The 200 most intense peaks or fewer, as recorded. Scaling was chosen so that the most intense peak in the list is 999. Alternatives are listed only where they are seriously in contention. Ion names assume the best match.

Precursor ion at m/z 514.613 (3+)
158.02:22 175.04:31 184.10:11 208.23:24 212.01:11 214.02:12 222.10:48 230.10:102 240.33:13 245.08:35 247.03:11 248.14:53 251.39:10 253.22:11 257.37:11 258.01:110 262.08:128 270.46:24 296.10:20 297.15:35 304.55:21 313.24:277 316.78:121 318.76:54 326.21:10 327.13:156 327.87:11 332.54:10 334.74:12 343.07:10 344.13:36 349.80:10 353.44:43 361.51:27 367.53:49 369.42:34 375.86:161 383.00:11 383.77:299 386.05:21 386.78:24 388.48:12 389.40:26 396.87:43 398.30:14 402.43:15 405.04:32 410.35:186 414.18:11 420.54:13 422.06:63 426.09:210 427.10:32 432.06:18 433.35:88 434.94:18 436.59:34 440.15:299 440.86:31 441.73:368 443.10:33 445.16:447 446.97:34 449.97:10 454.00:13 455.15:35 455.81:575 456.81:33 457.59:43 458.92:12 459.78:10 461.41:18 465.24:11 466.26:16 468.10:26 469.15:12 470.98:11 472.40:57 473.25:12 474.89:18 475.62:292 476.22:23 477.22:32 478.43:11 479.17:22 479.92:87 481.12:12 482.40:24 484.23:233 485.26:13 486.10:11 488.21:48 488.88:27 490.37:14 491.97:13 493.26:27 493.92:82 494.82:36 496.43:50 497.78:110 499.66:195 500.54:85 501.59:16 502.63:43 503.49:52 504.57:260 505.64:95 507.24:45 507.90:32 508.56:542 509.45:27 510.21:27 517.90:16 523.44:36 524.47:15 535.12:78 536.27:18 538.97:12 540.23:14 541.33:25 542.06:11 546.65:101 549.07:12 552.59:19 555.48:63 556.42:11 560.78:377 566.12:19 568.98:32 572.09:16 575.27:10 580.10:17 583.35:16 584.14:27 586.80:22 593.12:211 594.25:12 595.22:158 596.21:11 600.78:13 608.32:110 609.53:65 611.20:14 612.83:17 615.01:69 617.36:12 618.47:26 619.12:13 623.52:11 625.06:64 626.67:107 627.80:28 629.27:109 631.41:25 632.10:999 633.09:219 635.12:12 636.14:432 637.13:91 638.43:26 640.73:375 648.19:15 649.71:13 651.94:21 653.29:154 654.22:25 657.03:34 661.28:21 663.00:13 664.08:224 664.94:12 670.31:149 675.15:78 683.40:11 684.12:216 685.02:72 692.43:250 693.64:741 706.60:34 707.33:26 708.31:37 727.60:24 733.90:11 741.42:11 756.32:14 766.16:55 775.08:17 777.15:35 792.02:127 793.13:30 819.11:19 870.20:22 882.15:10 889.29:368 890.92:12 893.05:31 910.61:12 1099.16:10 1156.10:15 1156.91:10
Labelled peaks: 175.04 is y1 +R | 262.08 is y2 +S | 316.78 is y5++ +PLC(+57.02) | 889.29 is y7 +PC(+57.02) | 445.16 is y7++ | 653.29 is b4 | 327.13 is b4++ | 375.86 is b5++ +P | 455.81 is b6++ +C(+57.02) | 504.57 is b7++ +P | 560.78 is b8++ +L | 640.73 is b9++ +C(+57.02) | 632.10 is y5 or b9-H2O++ | 508.56 is precursor-H2O+++ | 654.22 is b4 isotope
Potential peptides:
1) (+229.16)-RGPLPC(+57.02)PLC(+57.02)SR - 99%
Modifications: a TMT 6/10/11-plex tag on the N-terminus, carbamidomethylation on C6 and carbamidomethylation on C9
Formula: C62[13C]4H113N20[15N]O17S2
Explained intensity: 32%
Bond coverage: 7 of 10
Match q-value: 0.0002
Order not shown by the fragments: R1-L4

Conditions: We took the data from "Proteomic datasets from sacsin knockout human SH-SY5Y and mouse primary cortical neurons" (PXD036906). Species: Mus musculus. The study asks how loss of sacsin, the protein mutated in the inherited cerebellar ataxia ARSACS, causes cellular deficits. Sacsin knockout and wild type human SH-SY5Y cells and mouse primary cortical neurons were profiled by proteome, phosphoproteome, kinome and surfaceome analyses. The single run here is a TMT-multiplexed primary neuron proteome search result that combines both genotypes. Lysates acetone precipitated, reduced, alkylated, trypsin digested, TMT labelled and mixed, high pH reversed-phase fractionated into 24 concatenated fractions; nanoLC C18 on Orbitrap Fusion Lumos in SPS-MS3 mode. The peptides come from proteins digested with trypsin. Fragment ions were generated by CID. The fragment scans are low resolution (about ±0.5 m/z).